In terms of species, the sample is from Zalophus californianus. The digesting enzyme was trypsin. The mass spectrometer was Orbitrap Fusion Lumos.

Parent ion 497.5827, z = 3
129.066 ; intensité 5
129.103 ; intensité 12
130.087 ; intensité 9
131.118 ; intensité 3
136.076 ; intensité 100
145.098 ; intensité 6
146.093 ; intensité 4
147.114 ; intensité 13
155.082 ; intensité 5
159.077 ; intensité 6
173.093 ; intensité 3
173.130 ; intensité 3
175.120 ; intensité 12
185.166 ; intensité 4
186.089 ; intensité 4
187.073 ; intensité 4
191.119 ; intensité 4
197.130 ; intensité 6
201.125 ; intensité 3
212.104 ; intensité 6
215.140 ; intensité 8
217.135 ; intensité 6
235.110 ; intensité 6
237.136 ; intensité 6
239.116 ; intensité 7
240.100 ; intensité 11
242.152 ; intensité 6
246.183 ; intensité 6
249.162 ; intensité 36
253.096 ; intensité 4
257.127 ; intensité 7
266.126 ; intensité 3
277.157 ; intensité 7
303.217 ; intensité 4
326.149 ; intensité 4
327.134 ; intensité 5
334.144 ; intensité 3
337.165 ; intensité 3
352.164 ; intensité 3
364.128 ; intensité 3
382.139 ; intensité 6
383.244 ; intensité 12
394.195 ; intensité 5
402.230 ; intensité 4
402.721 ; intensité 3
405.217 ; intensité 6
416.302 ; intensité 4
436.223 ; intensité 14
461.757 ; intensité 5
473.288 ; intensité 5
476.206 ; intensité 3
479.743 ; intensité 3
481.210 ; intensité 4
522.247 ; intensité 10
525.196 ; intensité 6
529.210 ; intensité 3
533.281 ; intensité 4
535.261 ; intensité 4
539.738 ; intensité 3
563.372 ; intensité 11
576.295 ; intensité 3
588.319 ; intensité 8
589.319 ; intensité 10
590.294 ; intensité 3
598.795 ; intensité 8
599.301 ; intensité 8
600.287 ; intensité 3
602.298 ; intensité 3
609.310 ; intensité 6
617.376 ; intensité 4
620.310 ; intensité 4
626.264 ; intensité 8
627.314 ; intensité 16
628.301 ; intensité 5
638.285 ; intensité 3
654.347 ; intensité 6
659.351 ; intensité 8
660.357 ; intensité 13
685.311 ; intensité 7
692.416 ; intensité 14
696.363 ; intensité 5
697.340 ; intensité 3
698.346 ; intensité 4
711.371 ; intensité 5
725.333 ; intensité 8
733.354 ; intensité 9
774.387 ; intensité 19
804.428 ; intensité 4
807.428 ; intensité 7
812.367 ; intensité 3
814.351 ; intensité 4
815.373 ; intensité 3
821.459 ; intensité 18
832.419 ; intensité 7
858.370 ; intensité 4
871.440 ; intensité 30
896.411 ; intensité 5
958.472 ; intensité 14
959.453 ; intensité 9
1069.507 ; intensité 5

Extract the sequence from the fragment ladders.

The precursor, m/z 497.5827 with charge state 3+, has neutral mass 1489.726 Da.

Take water plus a proton (19.018) as the start and read the y series from the C-terminus:
y1 147.114: +128.096 = K
y2 246.183: +99.069 = V
y3 383.244: +137.061 = H
y5 627.314: +244.070 = possibly D + E, or M(+15.99) + P (order not shown)
y6 774.387: +147.073 = F
y7 871.440: +97.053 = P
y8 958.472: +87.032 = S
Difference between MH+ and the last y ion: 532.26 = a gap of unknown composition

b ions in order from the N-terminus, measured from a proton (1.007):
b2 277.157: +276.150 = possibly L/I + Y (order not shown)
b3 405.217: +128.060 = Q
b4 533.281: +128.064 = Q
b5 620.310: +87.029 = S

What the steps support is {276.150}QQSPF{244.070}HVK; they leave the rest open.

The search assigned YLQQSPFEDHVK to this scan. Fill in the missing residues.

YL weighs 276.147, for the gap of 276.150.
ED weighs 244.070, for the gap of 244.070.
Total: 1489.720 Da calculated, 1489.726 Da from the precursor.

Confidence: very strong
Peak labels: 136.08 (Imm-Y), 249.16 (a2+), 871.44 (y7+), 774.39 (y6+), 627.31 (y5+), 436.22 (y7++), 958.47 (y8+), 147.11 (y1+), 383.24 (y3+), 129.10 (y1-H2O+), 130.09 (y1-NH3+), 599.30 (y10-H2O++ iso1), 626.26 (internal-PFEDH), 598.80 (y10-H2O++), 725.33 (internal-PFEDHV), 277.16 (b2+), 257.13 (internal-QQ), 242.15 (internal-LQ), 609.31 (y5-H2O+), 382.14 (internal-EDH), 405.22 (b3+), 246.18 (y2+), 237.14 (internal-HV), 1069.51 (y9-NH3+), 253.10 (internal-DH), 481.21 (internal-EDHV), 535.26 (y9-NH3++), 620.31 (b5+), 533.28 (b4+), 364.13 (internal-EDH-H2O), 602.30 (b5-H2O+), 352.16 (internal-DHV), 479.74 (y8++), 529.21 (internal-FEDH)